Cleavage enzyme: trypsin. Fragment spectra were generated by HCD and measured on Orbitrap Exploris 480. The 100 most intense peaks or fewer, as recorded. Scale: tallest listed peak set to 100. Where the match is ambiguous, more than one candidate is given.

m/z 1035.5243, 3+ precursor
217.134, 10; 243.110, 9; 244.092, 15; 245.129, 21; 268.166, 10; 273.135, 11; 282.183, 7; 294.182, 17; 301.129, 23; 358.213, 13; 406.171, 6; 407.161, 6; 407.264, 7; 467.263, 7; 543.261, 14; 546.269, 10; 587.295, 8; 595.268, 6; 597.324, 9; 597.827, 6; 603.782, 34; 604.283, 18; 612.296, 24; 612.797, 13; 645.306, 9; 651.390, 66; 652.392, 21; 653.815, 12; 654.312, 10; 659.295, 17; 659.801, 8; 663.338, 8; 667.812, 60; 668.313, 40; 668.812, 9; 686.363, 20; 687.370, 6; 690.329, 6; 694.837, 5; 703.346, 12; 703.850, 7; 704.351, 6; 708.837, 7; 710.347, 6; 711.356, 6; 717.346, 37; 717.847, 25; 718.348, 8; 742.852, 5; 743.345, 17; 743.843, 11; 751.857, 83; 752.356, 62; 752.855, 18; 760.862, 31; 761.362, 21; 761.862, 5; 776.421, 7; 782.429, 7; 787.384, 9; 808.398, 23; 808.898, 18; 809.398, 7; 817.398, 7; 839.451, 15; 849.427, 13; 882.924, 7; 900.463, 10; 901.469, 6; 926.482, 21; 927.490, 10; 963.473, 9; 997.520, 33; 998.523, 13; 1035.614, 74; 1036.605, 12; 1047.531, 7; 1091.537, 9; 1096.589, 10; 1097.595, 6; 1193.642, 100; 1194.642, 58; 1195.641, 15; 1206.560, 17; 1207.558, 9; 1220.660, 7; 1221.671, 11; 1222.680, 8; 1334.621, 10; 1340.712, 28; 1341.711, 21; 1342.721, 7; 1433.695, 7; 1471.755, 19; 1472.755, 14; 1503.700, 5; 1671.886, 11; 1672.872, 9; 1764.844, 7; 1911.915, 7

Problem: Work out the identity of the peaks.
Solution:
1193.642  y11+
751.857  b12-H2O++
651.390  y5+
752.356  b12-H2O++ M+1
667.812  b10++
1194.642  y11+ M+1
668.313  b10++ M+1
717.346  b11++
603.782  b9++
997.520  y9+
760.862  b12++
1340.712  y12+
717.847  b11++ M+1
301.129  b2+
808.398  b13-H2O++
652.392  y5+ M+1
1341.711  y12+ M+1
245.129  int. FP
926.482  y8+
761.362  b12++ M+1
686.363  b5+
1471.755  y13+
752.855  b12-H2O++ M+2
604.283  b9++ M+1
808.898  b13-H2O++ M+1
1206.560  b9+
659.295  b10-NH3++
294.182  y2+
1195.641  y11+ M+2
244.092  int. QD
839.451  y7+
1472.755  y13+ M+1
543.261  int. PVASGM
358.213  int. PFI
849.427  b6+
998.523  y9+ M+1
273.135  a2+
546.269  b8++
217.134  int. FP-CO
268.166  int. PVA
927.490  y8+ M+1
1096.589  y10+
1334.621  b10+
597.324  y11++
1091.537  b8+
243.110  int. NQ
668.812  b10++ M+2
1207.558  b9+ M+1
963.473  b7+
659.801  b10-NH3++ M+1
587.295  b4+
718.348  b11++ M+2
708.837  b11-NH3++
1433.695  b11+
817.398  b13++
1764.844  b14+
809.398  b13-H2O++ M+2
882.924  b14++
782.429  y6+
1342.721  y12+ M+2
407.264  y3+
1911.915  b15+
406.171  int. YNQ
1097.595  y10+ M+1
595.268  b9-NH3++
597.827  y11++ M+1
687.370  b5+ M+1
761.862  b12++ M+2
1503.700  b12-NH3+

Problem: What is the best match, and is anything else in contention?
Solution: HYTK(+57.02)VYNQDQVSIMFPVASGMPFIFK
Conf.: very likely

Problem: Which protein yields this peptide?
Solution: Vitellogenin (VG, Q27309), residues 921 to 946; it is shared, with other genes numbering 1.

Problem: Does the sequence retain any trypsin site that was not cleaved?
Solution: None.

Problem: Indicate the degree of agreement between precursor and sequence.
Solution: Error +6.8 ppm vs. calculated m/z 1035.5173.